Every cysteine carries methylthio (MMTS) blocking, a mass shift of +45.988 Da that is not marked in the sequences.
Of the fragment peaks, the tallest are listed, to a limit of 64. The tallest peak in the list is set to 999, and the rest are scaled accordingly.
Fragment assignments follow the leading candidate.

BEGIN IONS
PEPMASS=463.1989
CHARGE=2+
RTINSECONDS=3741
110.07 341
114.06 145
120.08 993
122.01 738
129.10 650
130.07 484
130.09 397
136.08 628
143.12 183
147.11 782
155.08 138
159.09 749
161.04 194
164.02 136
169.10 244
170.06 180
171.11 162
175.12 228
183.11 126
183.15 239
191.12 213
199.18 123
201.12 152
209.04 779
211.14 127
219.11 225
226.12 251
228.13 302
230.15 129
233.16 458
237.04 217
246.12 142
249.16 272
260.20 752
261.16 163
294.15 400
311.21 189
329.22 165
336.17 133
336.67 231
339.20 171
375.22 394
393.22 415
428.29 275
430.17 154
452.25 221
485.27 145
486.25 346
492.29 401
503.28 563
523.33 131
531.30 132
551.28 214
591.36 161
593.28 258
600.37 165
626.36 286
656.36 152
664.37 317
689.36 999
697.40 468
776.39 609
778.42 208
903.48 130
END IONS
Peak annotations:
a1 122.01
y1-H2O 129.10
y1-NH3 130.09
y1 147.11
W immonium 159.09
a2 209.04
b2 237.04
y2 260.20
y5-NH3^2+ 336.67
y3 375.22
WQD internal 430.17
y4-H2O 485.27
y4-NH3 486.25
y4 503.28
y5 689.36
y6 776.39
Peptide matches:
#1 CSWQDLK (prob. 99%)
Modified residues: only the fixed ones | Monoisotopic mass: 924.3834 Da | Share of listed intensity explained: 42% | Cleavages seen: 6 of 6 | Observed mass: 924.383 Da | Order taken from the database: none

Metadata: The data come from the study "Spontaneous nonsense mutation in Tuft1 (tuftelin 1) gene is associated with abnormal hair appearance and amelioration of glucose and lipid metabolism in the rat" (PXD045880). The sample was obtained from Rattus norvegicus. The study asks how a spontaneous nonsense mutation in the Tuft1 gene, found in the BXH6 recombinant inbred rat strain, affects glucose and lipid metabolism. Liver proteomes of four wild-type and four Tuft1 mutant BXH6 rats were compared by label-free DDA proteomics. Experimental condition: strain: BXH6 recombinant inbred; material: liver; genotype: wild type. Proteins were proteolysed with trypsin. Instrument: Orbitrap Exploris 480, HCD.